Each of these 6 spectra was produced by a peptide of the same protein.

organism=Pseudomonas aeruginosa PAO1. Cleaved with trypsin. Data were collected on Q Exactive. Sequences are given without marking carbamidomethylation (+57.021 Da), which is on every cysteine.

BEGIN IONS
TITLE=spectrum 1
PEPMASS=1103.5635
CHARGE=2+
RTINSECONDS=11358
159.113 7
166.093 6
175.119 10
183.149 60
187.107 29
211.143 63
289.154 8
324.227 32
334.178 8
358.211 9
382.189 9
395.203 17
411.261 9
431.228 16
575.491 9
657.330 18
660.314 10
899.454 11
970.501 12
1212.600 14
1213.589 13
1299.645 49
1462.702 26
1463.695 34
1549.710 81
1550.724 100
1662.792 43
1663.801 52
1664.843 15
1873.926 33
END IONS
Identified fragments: [(159.113, "a2"), (175.119, "y1"), (183.149, "internal-PI-CO"), (187.107, "b2"), (211.143, "internal-PI"), (324.227, "internal-PII"), (334.178, "b3"), (358.211, "internal-FPI"), (395.203, "y3"), (411.261, "internal-PIIS"), (431.228, "b4"), (657.330, "y5"), (899.454, "y7"), (970.501, "y8"), (1212.600, "y11"), (1299.645, "y12"), (1462.702, "y13"), (1463.695, "y13 iso1"), (1549.710, "y14"), (1550.724, "y14 iso1"), (1662.792, "y15"), (1663.801, "y15 iso1")]
Hits:
1) SVFPIISYSGNAALEYVGYR | 99%

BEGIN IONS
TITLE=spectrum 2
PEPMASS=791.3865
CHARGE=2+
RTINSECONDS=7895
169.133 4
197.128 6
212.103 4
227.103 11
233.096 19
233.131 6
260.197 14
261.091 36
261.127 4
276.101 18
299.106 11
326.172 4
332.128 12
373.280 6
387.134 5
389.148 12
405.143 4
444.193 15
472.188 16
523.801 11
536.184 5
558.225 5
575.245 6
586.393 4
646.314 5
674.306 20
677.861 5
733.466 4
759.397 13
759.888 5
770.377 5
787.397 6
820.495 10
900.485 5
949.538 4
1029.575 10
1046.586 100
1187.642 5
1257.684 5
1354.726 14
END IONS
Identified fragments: [(227.103, "internal-PE"), (233.096, "a2"), (260.197, "y2"), (261.091, "b2"), (276.101, "internal-AGM[Oxidation]"), (332.128, "b3"), (373.280, "y3"), (389.148, "b4"), (405.143, "internal-EAGM[Oxidation]"), (472.188, "b5-CH4SO"), (523.801, "y9²⁺"), (536.184, "b5"), (575.245, "internal-PESFN"), (586.393, "y5"), (733.466, "y6"), (820.495, "y7"), (949.538, "y8"), (1029.575, "y9-NH3"), (1046.586, "y9"), (1257.684, "y12-CH4SO")]
Hits:
1) MEAGM[Oxidation]PESFNVLIK | 99%

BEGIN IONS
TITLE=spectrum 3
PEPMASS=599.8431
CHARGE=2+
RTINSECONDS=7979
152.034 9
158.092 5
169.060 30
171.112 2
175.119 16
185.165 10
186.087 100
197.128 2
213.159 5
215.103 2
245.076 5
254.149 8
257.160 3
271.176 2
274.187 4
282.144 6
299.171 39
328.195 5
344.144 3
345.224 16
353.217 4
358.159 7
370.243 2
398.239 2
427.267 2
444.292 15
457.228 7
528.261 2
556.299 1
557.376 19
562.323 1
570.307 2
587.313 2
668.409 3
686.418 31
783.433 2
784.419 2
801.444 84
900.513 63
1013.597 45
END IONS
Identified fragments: [(158.092, "a2"), (169.060, "b2-NH3"), (171.112, "internal-VA"), (175.119, "y1"), (185.165, "internal-LV-CO"), (186.087, "b2"), (213.159, "internal-LV"), (215.103, "internal-VD"), (245.076, "internal-DE"), (257.160, "y2-NH3"), (271.176, "a3"), (274.187, "y2"), (282.144, "b3-NH3"), (299.171, "b3"), (328.195, "y3-NH3"), (344.144, "internal-VDE"), (345.224, "y3"), (358.159, "internal-DEL"), (370.243, "a4"), (398.239, "b4"), (427.267, "y4-NH3"), (444.292, "y4"), (457.228, "internal-LVDE"), (557.376, "y5"), (562.323, "y10-H2O²⁺"), (668.409, "y6-H2O"), (686.418, "y6"), (783.433, "y7-H2O"), (784.419, "y7-NH3"), (801.444, "y7"), (900.513, "y8"), (1013.597, "y9")]
Hits:
1) GQLVDELVAVR | 99%

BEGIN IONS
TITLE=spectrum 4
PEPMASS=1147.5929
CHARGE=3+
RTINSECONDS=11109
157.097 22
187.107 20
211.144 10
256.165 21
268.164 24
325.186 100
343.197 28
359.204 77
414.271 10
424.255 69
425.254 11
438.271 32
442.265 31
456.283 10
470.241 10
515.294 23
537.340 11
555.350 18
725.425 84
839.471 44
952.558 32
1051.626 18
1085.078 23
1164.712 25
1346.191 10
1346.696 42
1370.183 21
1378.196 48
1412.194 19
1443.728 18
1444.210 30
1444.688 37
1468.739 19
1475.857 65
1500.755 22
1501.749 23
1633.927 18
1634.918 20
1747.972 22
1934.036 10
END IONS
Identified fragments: [(157.097, "b2"), (187.107, "internal-VS"), (211.144, "internal-PL"), (256.165, "b3"), (268.164, "internal-PLG"), (325.186, "b4-H2O"), (343.197, "b4"), (359.204, "y3"), (414.271, "a5"), (424.255, "b5-H2O"), (438.271, "internal-LNPL"), (442.265, "b5"), (515.294, "y5"), (537.340, "b6-H2O"), (555.350, "b6"), (725.425, "y7"), (839.471, "y8"), (952.558, "y9"), (1051.626, "y10"), (1164.712, "y11"), (1346.191, "y26-CH4SO²⁺"), (1378.196, "y26²⁺"), (1443.728, "b14-CH4SO"), (1475.857, "y14"), (1633.927, "y16"), (1634.918, "y16 iso1"), (1747.972, "y17"), (1934.036, "y19")]
Hits:
1) GVVSVIMPVEDM[Oxidation]PHDANGTPVDIVLNPLGVPSR | 85%
2) GVVSVIM[Oxidation]PVEDMPHDANGTPVDIVLNPLGVPSR | 15%

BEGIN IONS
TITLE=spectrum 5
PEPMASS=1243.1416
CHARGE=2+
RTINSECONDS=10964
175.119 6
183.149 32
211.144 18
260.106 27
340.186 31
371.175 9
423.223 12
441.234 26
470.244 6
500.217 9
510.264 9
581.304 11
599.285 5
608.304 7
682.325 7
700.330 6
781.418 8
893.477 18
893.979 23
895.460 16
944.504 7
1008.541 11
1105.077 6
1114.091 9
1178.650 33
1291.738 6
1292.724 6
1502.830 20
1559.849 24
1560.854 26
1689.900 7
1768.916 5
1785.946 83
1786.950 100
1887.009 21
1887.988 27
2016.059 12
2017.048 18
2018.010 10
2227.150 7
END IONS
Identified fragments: [(175.119, "y1"), (183.149, "internal-PI-CO"), (211.144, "internal-PI"), (260.106, "b2"), (340.186, "internal-PIE"), (371.175, "internal-CPI"), (441.234, "internal-PIET"), (470.244, "b4"), (500.217, "internal-CPIE"), (510.264, "y4"), (581.304, "y5"), (599.285, "b5"), (608.304, "internal-PEGPNI"), (682.325, "b6-H2O"), (700.330, "b6"), (781.418, "y7"), (893.477, "y17²⁺"), (893.979, "y17²⁺ iso1"), (895.460, "y8"), (1008.541, "y9"), (1105.077, "y21-NH3²⁺"), (1178.650, "y11"), (1291.738, "y12"), (1502.830, "y14"), (1559.849, "y15"), (1560.854, "y15 iso1"), (1768.916, "y17-NH3"), (1785.946, "y17"), (1786.950, "y17 iso1"), (1887.009, "y18")]
Hits:
1) VCPIETPEGPNIGLINSLATYAR | 99%

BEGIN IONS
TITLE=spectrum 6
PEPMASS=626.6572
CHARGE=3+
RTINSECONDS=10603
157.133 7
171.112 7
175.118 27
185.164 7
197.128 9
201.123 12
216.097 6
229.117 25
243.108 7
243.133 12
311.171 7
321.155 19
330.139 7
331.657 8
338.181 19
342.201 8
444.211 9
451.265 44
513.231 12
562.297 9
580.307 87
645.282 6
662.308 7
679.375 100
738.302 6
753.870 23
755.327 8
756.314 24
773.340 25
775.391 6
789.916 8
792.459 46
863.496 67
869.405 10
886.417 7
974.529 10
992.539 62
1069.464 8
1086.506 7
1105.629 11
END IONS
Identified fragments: [(175.118, "y1"), (201.123, "a2"), (216.097, "internal-NT"), (229.117, "b2"), (243.108, "internal-NQ"), (243.133, "internal-LE"), (321.155, "y2-NH3"), (330.139, "internal-SNQ"), (338.181, "y2"), (342.201, "internal-LVE"), (444.211, "b4"), (451.265, "y3"), (513.231, "b5-H2O"), (562.297, "y4-H2O"), (580.307, "y4"), (645.282, "b6"), (679.375, "y5"), (755.327, "b7-H2O"), (756.314, "b7-NH3"), (773.340, "b7"), (792.459, "y6"), (863.496, "y7"), (869.405, "b8-NH3"), (886.417, "b8"), (974.529, "y8-H2O"), (992.539, "y8"), (1086.506, "b10"), (1105.629, "y9")]
Hits:
1) IDNTSNQLEALVEIYR | 99%

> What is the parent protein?
DNA-directed RNA polymerase subunit beta (rpoB, Q51561).

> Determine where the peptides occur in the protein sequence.
SVFPIISYSGNAALEYVGYR (59-78), IDNTSNQLEALVEIYR (358-373), VCPIETPEGPNIGLINSLATYAR (563-585), GQLVDELVAVR (632-642), GVVSVIMPVEDMPHDANGTPVDIVLNPLGVPSR (1091-1123), MEAGMPESFNVLIK (1330-1343).

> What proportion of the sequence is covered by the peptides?
Sequence coverage: 117/1357 residues, 9%.